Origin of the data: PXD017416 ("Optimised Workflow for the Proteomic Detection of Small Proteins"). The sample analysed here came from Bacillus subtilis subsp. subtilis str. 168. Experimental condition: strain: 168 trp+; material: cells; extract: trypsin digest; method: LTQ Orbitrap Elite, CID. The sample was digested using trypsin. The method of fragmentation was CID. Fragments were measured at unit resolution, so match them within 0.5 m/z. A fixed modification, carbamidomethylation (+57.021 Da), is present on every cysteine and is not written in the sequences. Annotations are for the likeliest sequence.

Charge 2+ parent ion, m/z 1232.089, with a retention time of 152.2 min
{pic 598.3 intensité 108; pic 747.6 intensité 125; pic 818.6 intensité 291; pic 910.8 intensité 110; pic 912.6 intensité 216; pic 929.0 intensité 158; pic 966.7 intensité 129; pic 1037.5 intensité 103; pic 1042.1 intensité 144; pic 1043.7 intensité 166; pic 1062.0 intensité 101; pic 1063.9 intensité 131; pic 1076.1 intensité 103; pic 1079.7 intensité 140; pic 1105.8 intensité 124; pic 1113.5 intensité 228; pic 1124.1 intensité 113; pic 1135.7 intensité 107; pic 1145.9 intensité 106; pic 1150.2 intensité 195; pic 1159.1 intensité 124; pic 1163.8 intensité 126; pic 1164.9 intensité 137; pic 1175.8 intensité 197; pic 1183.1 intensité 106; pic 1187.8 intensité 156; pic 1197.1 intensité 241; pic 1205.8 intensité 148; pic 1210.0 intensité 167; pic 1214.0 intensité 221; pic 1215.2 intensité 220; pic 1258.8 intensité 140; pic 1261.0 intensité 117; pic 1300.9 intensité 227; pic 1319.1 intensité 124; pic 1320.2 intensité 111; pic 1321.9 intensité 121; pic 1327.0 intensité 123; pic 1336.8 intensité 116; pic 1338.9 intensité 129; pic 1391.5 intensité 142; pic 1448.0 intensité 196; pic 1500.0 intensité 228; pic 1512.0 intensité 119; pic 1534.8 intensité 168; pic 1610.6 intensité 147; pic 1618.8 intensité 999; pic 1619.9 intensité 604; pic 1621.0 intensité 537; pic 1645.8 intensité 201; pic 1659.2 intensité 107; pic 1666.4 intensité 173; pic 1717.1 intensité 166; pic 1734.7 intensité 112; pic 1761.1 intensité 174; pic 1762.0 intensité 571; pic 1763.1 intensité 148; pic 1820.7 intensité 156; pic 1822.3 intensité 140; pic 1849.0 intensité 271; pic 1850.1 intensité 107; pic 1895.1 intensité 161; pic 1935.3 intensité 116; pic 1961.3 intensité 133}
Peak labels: none
Candidate sequences: no peptide assigned